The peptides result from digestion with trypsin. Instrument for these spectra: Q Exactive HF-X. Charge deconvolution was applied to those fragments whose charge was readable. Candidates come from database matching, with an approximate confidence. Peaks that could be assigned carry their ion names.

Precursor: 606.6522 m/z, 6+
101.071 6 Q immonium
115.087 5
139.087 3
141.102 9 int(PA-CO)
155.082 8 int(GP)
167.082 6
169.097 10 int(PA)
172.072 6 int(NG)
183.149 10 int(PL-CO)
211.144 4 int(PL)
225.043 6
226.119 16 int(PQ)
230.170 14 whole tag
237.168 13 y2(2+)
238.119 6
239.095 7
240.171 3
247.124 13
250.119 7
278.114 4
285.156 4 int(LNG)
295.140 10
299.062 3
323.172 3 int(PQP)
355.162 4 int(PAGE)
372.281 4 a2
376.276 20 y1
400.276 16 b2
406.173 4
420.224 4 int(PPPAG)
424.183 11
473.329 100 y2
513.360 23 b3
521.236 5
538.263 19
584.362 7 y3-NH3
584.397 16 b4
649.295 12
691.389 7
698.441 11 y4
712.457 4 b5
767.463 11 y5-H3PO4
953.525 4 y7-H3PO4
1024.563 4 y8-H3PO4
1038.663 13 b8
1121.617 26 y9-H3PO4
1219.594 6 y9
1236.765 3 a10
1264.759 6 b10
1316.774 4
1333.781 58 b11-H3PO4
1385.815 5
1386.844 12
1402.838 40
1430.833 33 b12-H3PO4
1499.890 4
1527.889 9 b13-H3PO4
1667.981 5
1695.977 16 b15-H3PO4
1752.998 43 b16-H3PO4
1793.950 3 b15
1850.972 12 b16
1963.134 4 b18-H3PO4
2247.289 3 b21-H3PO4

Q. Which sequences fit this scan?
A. {"[+229.1629]-GLLAQGLRPES[+79.9663]PPPAGPLLNGAPAGES[+79.9663]PQPK[+229.1629]": "high, 99%"}

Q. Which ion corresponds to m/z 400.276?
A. At m/z 400.276: b2, corresponding to the first 2 residues (GL), charge 1+.